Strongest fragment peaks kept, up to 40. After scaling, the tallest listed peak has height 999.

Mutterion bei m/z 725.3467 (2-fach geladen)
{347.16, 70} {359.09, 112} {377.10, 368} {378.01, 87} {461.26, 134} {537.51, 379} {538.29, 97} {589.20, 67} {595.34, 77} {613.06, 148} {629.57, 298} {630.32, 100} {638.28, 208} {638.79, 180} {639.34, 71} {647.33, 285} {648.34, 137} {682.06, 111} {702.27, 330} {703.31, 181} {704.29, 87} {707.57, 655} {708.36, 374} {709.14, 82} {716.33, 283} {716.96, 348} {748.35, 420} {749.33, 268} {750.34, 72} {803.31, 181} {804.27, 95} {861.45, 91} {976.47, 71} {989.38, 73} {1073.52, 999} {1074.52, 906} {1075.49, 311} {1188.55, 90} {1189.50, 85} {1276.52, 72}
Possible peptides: {"SSSDPDLTWNSLK": 0.99}
Modifications: none; Molecular formula: C62H96N16O24; Calculated monoisotopic mass: 1448.6783 Da; Matched intensity: 55%; Bonds covered: 10 of 12; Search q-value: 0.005; Residues the ladder does not order: S11-K13
Labelled peaks: 1073.52 y9 | 748.35 y6 | 537.51 y9^2 | 377.10 b4 | 702.27 b7 | 647.33 y5 | 716.33 p-H2O^2 | 638.28 y11^2 | 703.31 b7+i | 803.31 b8 | 648.34 y5+i | 461.26 y4 | 359.09 b4-H2O | 682.06 y12^2 | 630.32 y5-NH3 | 804.27 b8+i | 861.45 y7 | 1188.55 y10 | 378.01 b4+i | 1189.50 y10+i | 989.38 b9 | 976.47 y8 | 347.16 y3 | 589.20 b6

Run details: The protease used was trypsin. Run on LTQ Orbitrap Velos. Fragment tolerance: 0.5 m/z.